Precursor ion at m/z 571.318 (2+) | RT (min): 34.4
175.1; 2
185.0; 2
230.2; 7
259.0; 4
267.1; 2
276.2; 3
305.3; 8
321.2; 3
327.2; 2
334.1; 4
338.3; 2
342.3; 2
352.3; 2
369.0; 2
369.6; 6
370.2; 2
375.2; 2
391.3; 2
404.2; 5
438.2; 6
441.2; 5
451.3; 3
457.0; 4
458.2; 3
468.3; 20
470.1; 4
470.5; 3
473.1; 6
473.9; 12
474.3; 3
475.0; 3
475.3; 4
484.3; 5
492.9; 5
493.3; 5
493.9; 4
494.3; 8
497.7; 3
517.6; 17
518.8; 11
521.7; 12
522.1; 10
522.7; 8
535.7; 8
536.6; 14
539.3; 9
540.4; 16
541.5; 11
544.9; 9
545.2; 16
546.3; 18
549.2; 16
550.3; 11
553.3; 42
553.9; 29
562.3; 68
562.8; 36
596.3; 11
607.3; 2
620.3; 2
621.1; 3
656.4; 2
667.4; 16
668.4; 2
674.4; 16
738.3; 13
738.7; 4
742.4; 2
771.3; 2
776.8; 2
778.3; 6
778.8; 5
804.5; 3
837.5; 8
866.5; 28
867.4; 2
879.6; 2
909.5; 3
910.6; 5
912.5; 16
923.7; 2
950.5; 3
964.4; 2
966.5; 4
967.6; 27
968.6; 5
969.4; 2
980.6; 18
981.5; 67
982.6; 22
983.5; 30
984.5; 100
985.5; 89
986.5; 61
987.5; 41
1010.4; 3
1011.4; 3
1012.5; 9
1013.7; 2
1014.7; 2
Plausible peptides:
1. [TMTpro]-YQAAQTR (confident)
PTMs: a TMTpro tag on the N-terminus
Matched intensity: 21%
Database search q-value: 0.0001
From protein: Methionine ABC transporter ATP-binding protein (KY5_6858, A0A291QK41)
Position in protein: 297-303
Measured neutral mass: 1140.621 Da
Fragment ions:
* 562.3 = parent-H2O++
* 866.5 = b5
* 967.6 = b6
* 468.3 = b1
* 546.3 = y5
* 667.4 = b3
* 674.4 = y6
* 738.3 = b4
* 596.3 = b2
* 968.6 = b6 isotope
* 404.2 = y3
* 475.3 = y4
* 276.2 = y2
* 950.5 = b6-NH3
* 175.1 = y1
* 656.4 = y6-H2O
* 867.4 = b5 isotope
* 668.4 = b3 isotope

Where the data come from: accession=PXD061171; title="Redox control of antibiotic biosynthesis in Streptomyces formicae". Sample origin: Streptomyces formicae. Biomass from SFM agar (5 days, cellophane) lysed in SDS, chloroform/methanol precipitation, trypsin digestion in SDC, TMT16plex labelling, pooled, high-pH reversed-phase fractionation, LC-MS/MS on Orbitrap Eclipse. The protease used was trypsin. Instrument and fragmentation method: Orbitrap Eclipse, CID. Low-resolution MS/MS; allow 0.5 m/z on fragment masses.